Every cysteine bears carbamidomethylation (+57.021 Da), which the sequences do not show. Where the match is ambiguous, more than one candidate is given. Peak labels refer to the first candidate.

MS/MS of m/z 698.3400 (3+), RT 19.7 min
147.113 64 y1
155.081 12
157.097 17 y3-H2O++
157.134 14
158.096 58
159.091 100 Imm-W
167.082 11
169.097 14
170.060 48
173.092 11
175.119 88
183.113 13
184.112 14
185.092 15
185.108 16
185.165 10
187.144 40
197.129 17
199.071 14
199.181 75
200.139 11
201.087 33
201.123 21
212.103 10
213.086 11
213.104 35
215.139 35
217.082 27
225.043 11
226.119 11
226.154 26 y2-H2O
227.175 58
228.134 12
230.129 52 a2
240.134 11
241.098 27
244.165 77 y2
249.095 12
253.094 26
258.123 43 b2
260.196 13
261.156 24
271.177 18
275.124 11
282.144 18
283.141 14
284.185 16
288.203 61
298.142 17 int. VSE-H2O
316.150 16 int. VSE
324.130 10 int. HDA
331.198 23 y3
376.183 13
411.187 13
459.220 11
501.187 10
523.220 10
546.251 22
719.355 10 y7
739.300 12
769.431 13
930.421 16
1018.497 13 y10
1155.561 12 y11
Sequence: WAVSEVQHHDAITGTESPK picked at isotope +1
Confidence in the match: 90%
Modified residues: none | Chemical formula: C91H138N26O31 | Matched intensity: 30% | Protein's organism: Homo sapiens | Neutral mass: 2091.998 Da (M+1 peak)

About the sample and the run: Sample origin: Homo sapiens. Cleavage enzyme: trypsin. Fragmentation was done with HCD.